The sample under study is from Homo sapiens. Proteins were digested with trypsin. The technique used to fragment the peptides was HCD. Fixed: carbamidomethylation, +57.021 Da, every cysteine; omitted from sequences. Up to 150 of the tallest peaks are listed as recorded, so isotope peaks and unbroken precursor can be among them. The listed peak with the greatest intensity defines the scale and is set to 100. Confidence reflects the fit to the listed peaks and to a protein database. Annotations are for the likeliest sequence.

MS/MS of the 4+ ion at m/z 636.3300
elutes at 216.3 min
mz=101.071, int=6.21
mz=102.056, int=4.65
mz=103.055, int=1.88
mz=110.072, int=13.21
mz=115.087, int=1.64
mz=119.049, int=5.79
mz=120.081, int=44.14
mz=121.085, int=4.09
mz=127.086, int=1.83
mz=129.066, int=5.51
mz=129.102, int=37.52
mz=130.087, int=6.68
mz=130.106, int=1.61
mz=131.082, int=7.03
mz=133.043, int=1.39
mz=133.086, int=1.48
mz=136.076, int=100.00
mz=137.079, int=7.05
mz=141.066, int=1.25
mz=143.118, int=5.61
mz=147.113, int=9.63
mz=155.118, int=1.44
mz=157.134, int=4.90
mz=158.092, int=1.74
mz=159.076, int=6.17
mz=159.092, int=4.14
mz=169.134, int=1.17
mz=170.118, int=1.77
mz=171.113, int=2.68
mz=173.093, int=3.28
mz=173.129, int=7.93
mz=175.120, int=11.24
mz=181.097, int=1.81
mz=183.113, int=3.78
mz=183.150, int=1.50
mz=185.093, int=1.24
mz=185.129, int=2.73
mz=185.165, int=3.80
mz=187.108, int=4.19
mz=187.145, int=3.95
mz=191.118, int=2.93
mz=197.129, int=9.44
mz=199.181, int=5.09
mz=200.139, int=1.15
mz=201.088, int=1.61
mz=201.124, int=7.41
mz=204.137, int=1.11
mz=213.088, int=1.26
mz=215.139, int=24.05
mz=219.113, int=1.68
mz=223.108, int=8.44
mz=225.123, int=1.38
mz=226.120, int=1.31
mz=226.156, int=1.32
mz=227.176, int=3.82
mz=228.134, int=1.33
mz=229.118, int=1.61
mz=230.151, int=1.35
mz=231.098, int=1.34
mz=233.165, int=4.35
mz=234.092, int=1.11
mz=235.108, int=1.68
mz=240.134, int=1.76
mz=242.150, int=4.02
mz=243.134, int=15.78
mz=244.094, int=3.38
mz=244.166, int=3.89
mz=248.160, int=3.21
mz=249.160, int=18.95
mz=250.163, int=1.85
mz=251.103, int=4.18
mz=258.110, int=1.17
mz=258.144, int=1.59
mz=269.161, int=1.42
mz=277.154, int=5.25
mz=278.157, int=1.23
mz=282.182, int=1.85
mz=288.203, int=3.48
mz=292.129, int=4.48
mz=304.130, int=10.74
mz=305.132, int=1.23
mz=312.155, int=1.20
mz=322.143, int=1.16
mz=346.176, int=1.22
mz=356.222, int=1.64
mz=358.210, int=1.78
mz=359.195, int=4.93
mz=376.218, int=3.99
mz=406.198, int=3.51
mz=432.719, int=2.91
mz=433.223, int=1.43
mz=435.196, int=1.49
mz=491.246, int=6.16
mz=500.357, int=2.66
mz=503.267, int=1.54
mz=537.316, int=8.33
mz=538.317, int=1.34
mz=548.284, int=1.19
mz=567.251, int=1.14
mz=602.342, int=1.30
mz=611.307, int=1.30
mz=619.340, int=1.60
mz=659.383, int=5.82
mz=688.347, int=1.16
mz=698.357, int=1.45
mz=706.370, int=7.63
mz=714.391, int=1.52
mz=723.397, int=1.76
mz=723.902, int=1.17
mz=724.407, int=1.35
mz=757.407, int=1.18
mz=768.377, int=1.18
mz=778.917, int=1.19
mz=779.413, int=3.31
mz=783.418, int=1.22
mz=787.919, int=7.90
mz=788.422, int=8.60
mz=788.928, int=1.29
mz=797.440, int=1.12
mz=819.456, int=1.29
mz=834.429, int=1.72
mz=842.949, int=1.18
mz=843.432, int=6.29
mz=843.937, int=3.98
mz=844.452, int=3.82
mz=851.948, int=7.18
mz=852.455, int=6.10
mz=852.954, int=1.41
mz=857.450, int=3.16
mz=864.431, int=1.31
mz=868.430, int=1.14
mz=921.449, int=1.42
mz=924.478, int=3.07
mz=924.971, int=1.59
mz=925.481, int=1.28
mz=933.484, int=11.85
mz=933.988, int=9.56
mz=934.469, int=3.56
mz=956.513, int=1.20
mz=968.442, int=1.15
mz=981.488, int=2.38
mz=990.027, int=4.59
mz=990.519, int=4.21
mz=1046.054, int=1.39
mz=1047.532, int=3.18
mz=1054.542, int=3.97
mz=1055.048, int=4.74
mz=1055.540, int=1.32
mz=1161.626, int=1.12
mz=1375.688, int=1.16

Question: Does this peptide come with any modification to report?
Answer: Modifications to report: none.

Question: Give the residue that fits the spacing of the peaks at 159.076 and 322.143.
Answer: That is a gap of 163.067, so it matches tyrosine (Y) (residue mass 163.063).

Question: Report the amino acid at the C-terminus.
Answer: The residue is lysine (K).

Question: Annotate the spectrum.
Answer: imm(Q) at 101.071 | imm(E) at 102.056 | y1-H2O at 129.102 | y1-NH3 at 130.087 | y1-H2O isotope at 130.106 | a2 at 131.082 | imm(Y) at 136.076 | imm(Y) isotope at 137.079 | b2-H2O at 141.066 | y1 at 147.113 | b2 at 159.076 | y2-H2O at 230.151 | y2 at 248.160 | b3-H2O at 304.130 | b3-H2O isotope at 305.132 | b3 at 322.143 | y3-H2O at 358.210 | y3-NH3 at 359.195 | y3 at 376.218 | int YLE at 406.198 | y4 at 491.246 | y10++ at 602.342 | y5 at 619.340 | y6 at 706.370 | y12-H2O++ at 714.391 | y12++ at 723.397 | y12++ isotope at 723.902 | y12++ 2nd isotope at 724.407 | y13-H2O++ at 778.917 | y13-NH3++ at 779.413 | y13++ at 787.919 | y13++ isotope at 788.422 | y13++ 2nd isotope at 788.928 | y7 at 819.456 | y14-H2O++ at 842.949 | y14-NH3++ at 843.432 | y14-NH3++ isotope at 843.937 | y14++ at 851.948 | y14++ isotope at 852.455 | y14++ 2nd isotope at 852.954 | y15-H2O++ at 924.478 | y15++ at 933.484 | y15++ isotope at 933.988 | y16++ at 990.027 | y17++ at 1054.542 | y17++ isotope at 1055.048

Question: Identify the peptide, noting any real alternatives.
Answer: ASYLEIYQEEIRDLLSKDQTK
Posterior probability: 99%

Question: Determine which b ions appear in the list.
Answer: b2 and b3.

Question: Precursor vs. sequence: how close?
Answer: Compared with the calculated m/z (636.3313), the error amounts to -2.1 ppm.

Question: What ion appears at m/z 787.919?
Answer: m/z 787.919 is y13++: the last 13 residues (EEIRDLLSKDQTK), charge 2+.